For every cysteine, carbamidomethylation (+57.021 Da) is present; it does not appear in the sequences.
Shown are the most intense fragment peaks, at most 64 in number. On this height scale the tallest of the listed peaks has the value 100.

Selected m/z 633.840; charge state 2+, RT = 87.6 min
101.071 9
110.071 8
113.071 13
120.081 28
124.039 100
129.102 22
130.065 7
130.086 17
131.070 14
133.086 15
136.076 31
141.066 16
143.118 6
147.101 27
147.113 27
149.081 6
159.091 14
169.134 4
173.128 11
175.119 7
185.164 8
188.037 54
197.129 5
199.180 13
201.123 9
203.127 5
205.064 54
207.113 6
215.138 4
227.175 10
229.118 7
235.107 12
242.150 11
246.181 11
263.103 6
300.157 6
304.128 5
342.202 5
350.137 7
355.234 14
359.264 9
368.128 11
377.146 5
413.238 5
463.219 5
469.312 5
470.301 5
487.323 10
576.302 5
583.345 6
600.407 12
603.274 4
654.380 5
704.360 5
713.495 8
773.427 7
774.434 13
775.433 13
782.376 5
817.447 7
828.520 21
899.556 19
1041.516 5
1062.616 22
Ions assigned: 147.11 y1 +K, 246.18 y2 +V, 359.26 y3 +L, 487.32 y4 +Q, 600.41 y5 +L, 713.50 y6 +L, 828.52 y7 +D, 899.56 y8 +A, 1062.62 y9 +Y, 205.06 b2 +GM(+15.99), 368.13 b3 +Y, 129.10 y1-H2O, 130.09 y1-NH3, 469.31 y4-H2O, 470.30 y4-NH3, 141.07 b2-CH4SO, 304.13 b3-CH4SO, 603.27 b6-CH4SO, 300.16 int(ADL), 342.20 int(DLL), 350.14 int(YAD), 355.23 int(LLQ), 413.24 int(ADLL), 463.22 int(YADL), 101.07 imm(Q), 136.08 imm(Y)
Putative IDs:
1) GM(+15.99)YADLLQLVK (confidence 0.99)
Molecular formula: C57H95N13O17S | Bonds covered: 9 of 10 | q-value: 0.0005 | Protein match: BPI fold-containing family B member 1 (BPIFB1, Q8TDL5) | Residues: 210-220 | Observed mass: 1265.665 Da | Termini: one end was not made by the enzyme | Stretches of unproven order: G1-M2

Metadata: The study's record names Mycobacterium tuberculosis and Homo sapiens. The sample: extract: FASP tryptic digest. Protein digestion was performed with trypsin. The peptide ions were fragmented by HCD; the mass spectrometer was Q Exactive.